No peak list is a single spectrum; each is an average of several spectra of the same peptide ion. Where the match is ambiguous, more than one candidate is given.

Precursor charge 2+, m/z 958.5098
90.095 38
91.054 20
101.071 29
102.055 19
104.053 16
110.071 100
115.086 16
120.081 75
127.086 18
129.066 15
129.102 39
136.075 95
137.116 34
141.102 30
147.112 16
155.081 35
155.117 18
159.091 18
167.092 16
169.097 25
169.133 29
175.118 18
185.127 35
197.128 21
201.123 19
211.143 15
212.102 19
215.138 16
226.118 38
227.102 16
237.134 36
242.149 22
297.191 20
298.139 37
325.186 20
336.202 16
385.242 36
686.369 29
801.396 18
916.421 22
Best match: PQAELIKDVYGIDDALR - low, 60%; else QLLTYRLHGESWREK - very low, 15%
Different peptides fit this precursor.
Annotated peaks (first sequence):
- 136.075: immonium Y
- 226.118: b2
- 101.071: immonium Q
- 102.055: immonium E
- 175.118: y1

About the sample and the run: Sample: Escherichia coli. Acquired with HCD fragmentation.